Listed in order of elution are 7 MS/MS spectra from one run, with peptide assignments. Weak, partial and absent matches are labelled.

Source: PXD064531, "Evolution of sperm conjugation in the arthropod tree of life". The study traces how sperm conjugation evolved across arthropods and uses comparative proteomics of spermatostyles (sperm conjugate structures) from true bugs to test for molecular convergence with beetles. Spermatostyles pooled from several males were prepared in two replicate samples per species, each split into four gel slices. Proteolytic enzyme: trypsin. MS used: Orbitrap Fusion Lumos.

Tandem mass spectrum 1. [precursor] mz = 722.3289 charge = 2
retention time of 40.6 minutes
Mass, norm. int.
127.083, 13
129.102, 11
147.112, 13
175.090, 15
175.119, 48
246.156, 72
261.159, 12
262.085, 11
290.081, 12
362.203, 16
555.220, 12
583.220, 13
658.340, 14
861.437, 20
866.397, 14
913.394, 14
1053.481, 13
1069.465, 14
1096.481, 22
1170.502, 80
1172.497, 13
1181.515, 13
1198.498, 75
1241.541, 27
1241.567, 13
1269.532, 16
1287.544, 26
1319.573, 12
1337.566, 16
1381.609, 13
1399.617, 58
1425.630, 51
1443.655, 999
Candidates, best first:
1. AMQTEGTSIQEAR plus a sodium ion in place of a proton (+21.982 Da), site not determined - 40%
Labelled peaks: p at 1443.655 | a11 at 1170.502 | b11 at 1198.498 | y2 at 246.156 | y1 at 175.119 | a12 at 1241.541 | y10-NH3 at 1096.481 | y8 at 861.437 | b12 at 1269.532 | a2 at 175.090 | b10 at 1069.465 | y11 at 1241.567 | b5 at 583.220 | a5 at 555.220

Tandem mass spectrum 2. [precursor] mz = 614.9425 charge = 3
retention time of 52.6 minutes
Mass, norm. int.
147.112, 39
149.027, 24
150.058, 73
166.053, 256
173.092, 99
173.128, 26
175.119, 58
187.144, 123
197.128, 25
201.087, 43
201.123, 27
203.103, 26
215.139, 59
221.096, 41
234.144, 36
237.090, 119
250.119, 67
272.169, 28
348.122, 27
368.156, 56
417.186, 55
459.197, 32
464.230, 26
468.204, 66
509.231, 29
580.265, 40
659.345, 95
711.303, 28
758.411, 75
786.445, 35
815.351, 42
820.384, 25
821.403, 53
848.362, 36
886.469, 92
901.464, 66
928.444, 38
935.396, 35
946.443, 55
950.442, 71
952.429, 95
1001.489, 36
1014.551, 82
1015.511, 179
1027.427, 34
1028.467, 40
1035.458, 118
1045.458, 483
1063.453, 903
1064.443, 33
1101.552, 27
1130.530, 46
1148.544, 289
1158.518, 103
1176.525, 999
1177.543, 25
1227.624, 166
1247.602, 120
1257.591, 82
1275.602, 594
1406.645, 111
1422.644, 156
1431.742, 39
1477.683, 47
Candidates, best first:
1. TEHTQNHSQIVMAEAM(ox) - 98%
Labelled peaks: b9 at 1063.453 | b11 at 1275.602 | y1 at 166.053 | a11 at 1247.602 | y2 at 237.090 | a9 at 1035.458 | b12 at 1406.645 | b10-H2O at 1158.518 | y2-CH4SO at 173.092 | b11-H2O at 1257.591 | b8^2 at 468.204 | b3 at 368.156 | b13 at 1477.683 | internal-AE at 201.087 | b10-NH3^2 at 580.265 | b7 at 848.362 | b8 at 935.396 | b8-H2O^2 at 459.197 | b6 at 711.303 | y3-H2O at 348.122 | a2 at 203.103

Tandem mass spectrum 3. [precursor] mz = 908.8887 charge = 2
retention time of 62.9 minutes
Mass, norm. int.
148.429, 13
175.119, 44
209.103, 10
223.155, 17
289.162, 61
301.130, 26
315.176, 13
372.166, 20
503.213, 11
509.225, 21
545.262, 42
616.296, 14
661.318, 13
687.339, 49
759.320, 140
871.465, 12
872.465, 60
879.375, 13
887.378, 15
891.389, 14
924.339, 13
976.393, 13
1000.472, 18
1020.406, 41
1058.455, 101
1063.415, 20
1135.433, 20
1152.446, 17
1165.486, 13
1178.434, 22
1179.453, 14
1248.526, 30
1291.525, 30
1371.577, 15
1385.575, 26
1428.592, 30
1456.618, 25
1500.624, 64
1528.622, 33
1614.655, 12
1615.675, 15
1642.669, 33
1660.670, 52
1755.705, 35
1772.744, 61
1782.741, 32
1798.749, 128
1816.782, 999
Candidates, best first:
1. NWAHIDTSGTMYEGGR, carrying a sodium ion in place of a proton (+21.982 Da) at an undetermined site - 40%
Labelled peaks: b6 at 759.320 | y10 at 1058.455 | a13 at 1500.624 | y3 at 289.162 | y1 at 175.119 | b15 at 1642.669 | b13 at 1528.622 | y12-NH3 at 1291.525 | y13-NH3 at 1428.592 | b2 at 301.130 | y11-NH3 at 1178.434 | b4 at 509.225 | b3 at 372.166 | a15 at 1614.655

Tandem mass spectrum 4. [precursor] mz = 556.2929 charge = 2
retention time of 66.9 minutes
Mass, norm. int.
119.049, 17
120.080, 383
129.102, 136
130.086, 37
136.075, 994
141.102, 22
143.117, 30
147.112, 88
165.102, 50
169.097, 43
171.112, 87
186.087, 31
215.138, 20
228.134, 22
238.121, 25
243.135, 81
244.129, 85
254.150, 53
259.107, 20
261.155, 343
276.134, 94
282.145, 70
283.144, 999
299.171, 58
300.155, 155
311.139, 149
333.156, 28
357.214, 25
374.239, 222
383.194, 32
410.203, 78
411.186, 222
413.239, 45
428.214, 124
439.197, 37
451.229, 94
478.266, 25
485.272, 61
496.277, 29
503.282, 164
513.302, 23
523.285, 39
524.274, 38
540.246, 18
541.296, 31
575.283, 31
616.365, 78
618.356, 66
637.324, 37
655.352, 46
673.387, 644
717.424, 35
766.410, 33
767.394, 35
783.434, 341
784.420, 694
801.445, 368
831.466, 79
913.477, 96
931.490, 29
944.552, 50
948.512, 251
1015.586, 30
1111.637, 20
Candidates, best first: no confident match

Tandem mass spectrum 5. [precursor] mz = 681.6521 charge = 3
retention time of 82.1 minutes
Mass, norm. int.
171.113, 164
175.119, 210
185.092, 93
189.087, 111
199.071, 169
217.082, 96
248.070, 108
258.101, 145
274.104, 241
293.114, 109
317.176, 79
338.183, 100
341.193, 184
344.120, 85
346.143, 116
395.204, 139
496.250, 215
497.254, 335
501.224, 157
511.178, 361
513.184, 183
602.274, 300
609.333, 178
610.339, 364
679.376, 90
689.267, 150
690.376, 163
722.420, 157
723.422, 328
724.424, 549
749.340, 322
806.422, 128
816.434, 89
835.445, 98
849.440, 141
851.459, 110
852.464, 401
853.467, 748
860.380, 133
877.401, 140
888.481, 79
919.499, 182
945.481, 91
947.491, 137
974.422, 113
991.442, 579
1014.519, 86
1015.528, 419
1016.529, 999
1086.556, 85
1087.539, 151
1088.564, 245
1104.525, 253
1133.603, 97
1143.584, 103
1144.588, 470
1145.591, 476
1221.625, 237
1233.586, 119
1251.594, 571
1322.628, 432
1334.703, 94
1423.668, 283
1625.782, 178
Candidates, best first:
1. GISC(cam)TTTAFLNQFTC(cam)H(cam)K - 70%
2. GISC(cam)TTTAFLNQFTC(cam)HK(cam) - 5%
Same sequence; the site is what is uncertain.
Labelled peaks (first sequence): y7 at 991.442 | y9 at 1251.594 | y10 at 1322.628 | y5 at 749.340 | y4 at 602.274 | y11 at 1423.668 | y8 at 1104.525 | y2 at 341.193 | y13 at 1625.782 | b2 at 171.113 | y3 at 501.224 | y6 at 877.401 | y6-NH3 at 860.380 | y9-H2O at 1233.586 | y7-NH3 at 974.422

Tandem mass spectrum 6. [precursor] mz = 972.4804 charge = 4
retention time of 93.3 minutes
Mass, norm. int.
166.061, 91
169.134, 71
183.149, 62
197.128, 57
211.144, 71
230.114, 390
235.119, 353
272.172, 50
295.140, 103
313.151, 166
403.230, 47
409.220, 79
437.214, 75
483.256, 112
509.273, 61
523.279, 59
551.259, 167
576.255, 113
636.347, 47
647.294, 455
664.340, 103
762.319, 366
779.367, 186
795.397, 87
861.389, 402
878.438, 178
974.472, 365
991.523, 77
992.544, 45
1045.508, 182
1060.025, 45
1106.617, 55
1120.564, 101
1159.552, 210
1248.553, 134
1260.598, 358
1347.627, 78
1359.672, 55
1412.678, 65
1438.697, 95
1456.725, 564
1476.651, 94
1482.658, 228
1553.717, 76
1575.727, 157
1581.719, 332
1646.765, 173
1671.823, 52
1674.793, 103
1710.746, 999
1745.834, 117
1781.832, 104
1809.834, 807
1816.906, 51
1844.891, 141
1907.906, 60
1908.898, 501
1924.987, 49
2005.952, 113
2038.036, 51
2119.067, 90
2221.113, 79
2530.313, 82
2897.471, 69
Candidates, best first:
1. PHPWRPTM(ox)GYENVEVVPLPSQPVTNALVDAGC(cam)SPR - 65%
2. PHPW(ox)RPTMGYENVEVVPLPSQPVTNALVDAGC(cam)SPR - 25%
Same sequence; the site is what is uncertain.
Labelled peaks (first sequence): b15 at 1809.834 | y14 at 1456.725 | b16 at 1908.898 | y6 at 647.294 | y8 at 861.389 | y7 at 762.319 | y9 at 974.472 | y12 at 1260.598 | b2 at 235.119 | b13 at 1581.719 | b12 at 1482.658 | y11 at 1159.552 | y10 at 1045.508 | b14-CH4SO at 1646.765 | internal-PSQ at 313.151 | b15-CH4SO at 1745.834 | y5 at 576.255 | b17 at 2005.952 | internal-PVTNA at 483.256 | a15 at 1781.832 | internal-PSQ-H2O at 295.140 | y14-H2O at 1438.697 | internal-PL at 211.144 | internal-VP-CO at 169.134 | internal-PL-CO at 183.149 | internal-PSQPV at 509.273 | internal-VP at 197.128 | y13 at 1359.672 | y16 at 1671.823 | y2 at 272.172 | b18^2 at 1060.025

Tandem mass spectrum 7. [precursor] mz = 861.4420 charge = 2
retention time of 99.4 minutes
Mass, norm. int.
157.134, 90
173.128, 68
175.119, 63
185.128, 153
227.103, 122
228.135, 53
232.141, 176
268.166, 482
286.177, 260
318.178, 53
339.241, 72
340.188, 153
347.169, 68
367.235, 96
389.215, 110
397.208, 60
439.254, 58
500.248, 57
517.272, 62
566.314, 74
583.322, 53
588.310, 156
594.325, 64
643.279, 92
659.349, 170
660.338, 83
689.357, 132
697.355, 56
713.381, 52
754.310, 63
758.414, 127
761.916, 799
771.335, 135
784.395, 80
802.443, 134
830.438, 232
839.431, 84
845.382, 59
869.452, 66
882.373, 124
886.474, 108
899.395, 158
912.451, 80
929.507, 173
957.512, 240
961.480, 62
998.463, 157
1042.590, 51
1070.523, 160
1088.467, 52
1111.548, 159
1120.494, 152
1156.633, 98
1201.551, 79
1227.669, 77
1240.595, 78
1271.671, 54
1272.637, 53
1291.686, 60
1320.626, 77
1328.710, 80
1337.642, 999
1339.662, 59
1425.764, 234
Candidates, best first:
1. ALTVPELVQQM(diox)FDAK - 85%
Labelled peaks: y11 at 1337.642 | b3-H2O at 268.166 | b3 at 286.177 | y9 at 1111.548 | y7 at 899.395 | y8 at 998.463 | b2 at 185.128 | internal-PEL at 340.188 | y6 at 771.335 | y7-NH3 at 882.373 | b4-H2O at 367.235 | y5 at 643.279 | a2 at 157.134 | y10 at 1240.595 | y11-NH3 at 1320.626 | y6-NH3 at 754.310 | internal-VPEL at 439.254